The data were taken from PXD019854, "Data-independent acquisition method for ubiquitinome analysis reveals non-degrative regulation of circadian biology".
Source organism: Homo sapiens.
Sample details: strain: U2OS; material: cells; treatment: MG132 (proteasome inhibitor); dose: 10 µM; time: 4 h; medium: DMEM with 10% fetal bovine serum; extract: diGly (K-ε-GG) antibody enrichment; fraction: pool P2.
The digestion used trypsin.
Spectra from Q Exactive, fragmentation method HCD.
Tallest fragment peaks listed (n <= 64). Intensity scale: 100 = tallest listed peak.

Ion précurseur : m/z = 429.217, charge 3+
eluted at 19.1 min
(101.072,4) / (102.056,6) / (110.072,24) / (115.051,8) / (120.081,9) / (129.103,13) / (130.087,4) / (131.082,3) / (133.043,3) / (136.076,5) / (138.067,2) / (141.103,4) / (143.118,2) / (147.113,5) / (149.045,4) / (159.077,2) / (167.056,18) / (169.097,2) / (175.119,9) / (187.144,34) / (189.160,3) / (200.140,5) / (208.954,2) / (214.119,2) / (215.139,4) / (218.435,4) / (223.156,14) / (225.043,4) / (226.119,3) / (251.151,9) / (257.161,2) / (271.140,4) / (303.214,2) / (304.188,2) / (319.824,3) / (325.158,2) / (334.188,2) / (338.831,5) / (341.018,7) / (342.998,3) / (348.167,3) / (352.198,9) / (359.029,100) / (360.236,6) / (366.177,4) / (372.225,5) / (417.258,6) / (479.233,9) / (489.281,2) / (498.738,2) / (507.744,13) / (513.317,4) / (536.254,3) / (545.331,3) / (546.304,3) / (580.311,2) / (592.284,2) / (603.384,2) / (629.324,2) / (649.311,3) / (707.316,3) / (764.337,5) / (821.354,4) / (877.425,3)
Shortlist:
1. TIHIDC(cam)EK(gg)R, probability 99%
PTMs: carbamidomethylation on C6 and a diglycine remnant of ubiquitin on K8
Molecular formula: C52H88N18O18S
Share of listed intensity explained: 25%
Cleavages seen: 7 of 8
Source protein: Protein ABHD8 (ABHD8, Q96I13)
Organism: Homo sapiens
Measured neutral mass: 1284.629 Da
Ion assignments:
102.056  imm E
110.072  imm H
133.043  imm C(cam)
175.119  y1
187.144  a2
215.139  b2
334.188  b3-H2O
352.198  b3
366.177  int. HID
417.258  y2
536.254  y7 2+
546.304  y3
580.311  b5
821.354  y5